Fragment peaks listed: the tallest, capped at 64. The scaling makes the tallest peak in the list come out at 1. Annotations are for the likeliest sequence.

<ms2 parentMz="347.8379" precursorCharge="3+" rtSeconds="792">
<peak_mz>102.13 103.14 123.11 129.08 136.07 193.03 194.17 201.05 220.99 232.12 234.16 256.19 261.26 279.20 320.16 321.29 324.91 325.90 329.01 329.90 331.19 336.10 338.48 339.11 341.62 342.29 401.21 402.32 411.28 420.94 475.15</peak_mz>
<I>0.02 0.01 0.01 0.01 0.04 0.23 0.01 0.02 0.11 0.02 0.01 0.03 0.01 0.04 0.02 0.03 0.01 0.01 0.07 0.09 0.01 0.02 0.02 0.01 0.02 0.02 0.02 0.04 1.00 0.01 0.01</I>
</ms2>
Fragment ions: 329.90 [y5^2]; 411.28 [y6^2]; 329.01 [y7^3]; 220.99 [b2]; 402.32 [y6-H2O^2]; 193.03 [a2]; 136.07 [Y immonium]
Best hit: GYYKEPER
Match probability: 0.95
Other contenders: none
PTMs: none
Calculated mass: 1040.4927 Da
Precursor mass error: -0.8 ppm
Matched intensity: 79%
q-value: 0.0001
Protein: Putative long chain fatty acid-CoA ligase VraA (NWMN_2506, A0A0H3KAL4)
Protein's organism: Staphylococcus aureus
Neutral mass: 1040.492 Da
Stretches of unproven order: K4-R8

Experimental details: The sample analysed here came from Staphylococcus aureus subsp. aureus str. Newman. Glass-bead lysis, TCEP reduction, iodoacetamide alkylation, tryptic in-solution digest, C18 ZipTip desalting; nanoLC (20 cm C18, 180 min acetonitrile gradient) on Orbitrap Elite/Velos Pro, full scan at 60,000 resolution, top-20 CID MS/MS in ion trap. Sample details: strain: Newman; material: cells; medium: chemically defined medium without methionine; treatment: methionine addition after methionine deprivation; dose: 10 mM methionine; time: 240 min after methionine addition; method: Orbitrap Elite, label-free. The sample was digested using trypsin. The experiment used CID for fragmentation. The fragment scans are low resolution (about ±0.5 m/z).